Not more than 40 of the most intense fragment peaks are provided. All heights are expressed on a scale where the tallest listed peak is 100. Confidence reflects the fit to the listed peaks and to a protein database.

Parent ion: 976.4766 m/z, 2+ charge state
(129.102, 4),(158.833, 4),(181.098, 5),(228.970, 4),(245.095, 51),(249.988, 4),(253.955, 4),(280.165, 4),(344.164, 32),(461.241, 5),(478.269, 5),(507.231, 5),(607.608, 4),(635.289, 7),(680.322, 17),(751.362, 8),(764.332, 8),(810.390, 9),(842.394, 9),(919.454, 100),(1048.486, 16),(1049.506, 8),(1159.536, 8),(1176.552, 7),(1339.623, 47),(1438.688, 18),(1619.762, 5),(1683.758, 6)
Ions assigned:
mz,ion
478.269,y3+ +W[Dioxidation]LK
680.322,y5+ +SD
751.362,y6+ +A
919.454,y8+ +PA
1048.486,y9+ +E
1176.552,y10+ +Q
1339.623,y11+ +Y
1438.688,y12+ +V
461.241,y3-NH3+
1159.536,y10-NH3+
129.102,a2+
245.095,internal PM[Oxidation]
344.164,internal PM[Oxidation]V
507.231,internal PM[Oxidation]VY
635.289,internal PM[Oxidation]VYQ
764.332,internal PM[Oxidation]VYQE
Proposed peptide: GVLPM[Oxidation]VYQEPAASDW[Dioxidation]LK
Reliability: 0.80
Lower-ranked matches: GVLP[Oxidation]MVYQEPAASDW[Dioxidation]LK (0.05)
The fragments leave the site open.
Protein: Pyruvate kinase (LOC113500423, A0A7E5W8P4); Location: 473-489; Organism: Trichoplusia ni; Precursor neutral mass: 1950.939 Da

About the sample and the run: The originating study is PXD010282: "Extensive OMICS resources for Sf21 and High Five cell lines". Species listed for the study: Spodoptera frugiperda and Trichoplusia ni. Experimental condition: strain: High Five; material: cells; extract: tryptic peptides, high pH reversed-phase prefractionated; method: MaxQuant Andromeda peak list, HCD FTMS. Digested with trypsin. Note that fragments of known charge are reported as if singly charged.